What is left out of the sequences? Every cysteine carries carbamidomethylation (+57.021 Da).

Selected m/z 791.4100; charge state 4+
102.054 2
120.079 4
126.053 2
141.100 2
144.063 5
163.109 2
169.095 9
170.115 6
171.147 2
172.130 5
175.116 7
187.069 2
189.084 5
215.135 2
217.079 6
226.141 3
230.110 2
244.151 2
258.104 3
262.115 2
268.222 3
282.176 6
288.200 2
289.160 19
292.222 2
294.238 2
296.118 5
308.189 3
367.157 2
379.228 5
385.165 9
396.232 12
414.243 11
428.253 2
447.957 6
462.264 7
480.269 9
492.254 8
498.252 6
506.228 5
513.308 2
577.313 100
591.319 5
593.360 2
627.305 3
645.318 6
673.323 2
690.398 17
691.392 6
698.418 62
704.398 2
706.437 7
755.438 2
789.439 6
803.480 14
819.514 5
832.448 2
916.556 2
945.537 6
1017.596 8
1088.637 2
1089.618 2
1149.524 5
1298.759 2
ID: DTPALFN(deam)FTTQELSSNPPLATILIPPHAR
Conf.: tentative, 45%
Also possible: DTPALFNFTTQ(deam)ELSSNPPLATILIPPHAR, tentative, 40%; DTPALFNFTTQELSSN(deam)PPLATILIPPHAR, speculative, 5%
The fragments leave the site open.
Source protein: Glycogen synthase kinase-3 beta (GSK3B, P49841)
Location: 355-383
Taxon: Homo sapiens
Precursor neutral mass: 3161.611 Da
Peak assignments, assuming the first:
102.054: imm. E
120.079: imm. F
141.100: int. PA-28
169.095: int. PA
175.116: y1
189.084: a2
215.135: int. TI
217.079: b2
230.110: int. TQ
258.104: int. QE
282.176: int. PAL
289.160: y5^2
296.118: b3-18
367.157: b4-18
379.228: int. PPLA
385.165: b4
480.269: y4
498.252: b5
577.313: y5
593.360: int. PPLATI
627.305: b6-18
645.318: b6
690.398: y6
698.418: y13^2
755.438: y14^2
803.480: y7
916.556: y8
1017.596: y9
1088.637: y10
1298.759: y12

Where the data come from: The sample under study is from Homo sapiens. Conditions of this sample: extract: multidrug inhibitor bead kinase enrichment; method: 2 m monolithic silica-C18 column, Q Exactive. enzyme=trypsin. Which fragmentation method? HCD.